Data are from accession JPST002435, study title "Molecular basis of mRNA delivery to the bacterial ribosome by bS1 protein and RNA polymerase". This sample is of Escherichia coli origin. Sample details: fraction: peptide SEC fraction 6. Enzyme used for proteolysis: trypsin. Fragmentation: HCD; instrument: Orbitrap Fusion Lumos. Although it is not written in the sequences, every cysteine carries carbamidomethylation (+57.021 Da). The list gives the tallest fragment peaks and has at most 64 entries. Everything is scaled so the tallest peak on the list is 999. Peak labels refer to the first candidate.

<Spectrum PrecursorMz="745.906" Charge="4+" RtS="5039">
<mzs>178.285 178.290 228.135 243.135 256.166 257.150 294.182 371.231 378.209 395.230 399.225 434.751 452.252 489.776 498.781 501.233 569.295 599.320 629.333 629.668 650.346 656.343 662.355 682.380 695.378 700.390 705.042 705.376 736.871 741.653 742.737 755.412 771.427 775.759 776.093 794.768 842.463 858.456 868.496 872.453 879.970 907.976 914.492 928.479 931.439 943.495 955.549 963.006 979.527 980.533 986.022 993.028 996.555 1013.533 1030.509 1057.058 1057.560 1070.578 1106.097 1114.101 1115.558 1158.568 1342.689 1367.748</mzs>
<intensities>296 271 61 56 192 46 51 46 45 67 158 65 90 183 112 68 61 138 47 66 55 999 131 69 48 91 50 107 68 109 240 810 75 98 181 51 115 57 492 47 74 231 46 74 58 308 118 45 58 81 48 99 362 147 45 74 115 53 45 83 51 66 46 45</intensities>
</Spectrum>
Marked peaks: y(6) (656.343), y(7) (755.412), y(8) (868.496), y(9) (996.555), b(19)++ (943.495), b(18)++ (907.976), b(3) (256.166), y(9)-H2O++ (489.776), b(4) (399.225), y(19)++ (1013.533), y(5) (599.320), b(10) (955.549), b(9) (842.463), b(21)++ M+1 (1057.560), y(9)++ (498.781), precursor-NH3++++ (741.653), b(20)++ (993.028), b(7) (700.390), y(4) (452.252), b(8) (771.427), b(21)++ (1057.058), b(7)-H2O (682.380), y(3) (395.230), y(8)++ (434.751), b(6)-H2O (569.295), VQ internal (228.135), y(9)-NH3 (979.527), y(2) (294.182), LE(me) internal (257.150), a(4) (371.231), y(7)++ (378.209), b(14)-H2O (1367.748), y(18)++ (963.006)
Rank 1: AALE(me)STLAAITESLKEGDAVQLVGFGTFK
How sure: 90%
Alternatives: none close
PTMs: methylation on E4
Chemical formula: C134H218N32O44
Intensity explained: 68%
Bonds covered: 17 of 28
Source protein: DNA-binding protein HU-alpha (hupA, P0ACF2)
Species: Escherichia coli
Neutral mass: 2979.595 Da
Order not fixed by the main ion series: A1-L3, S5-L7, E12-D18, F28-K29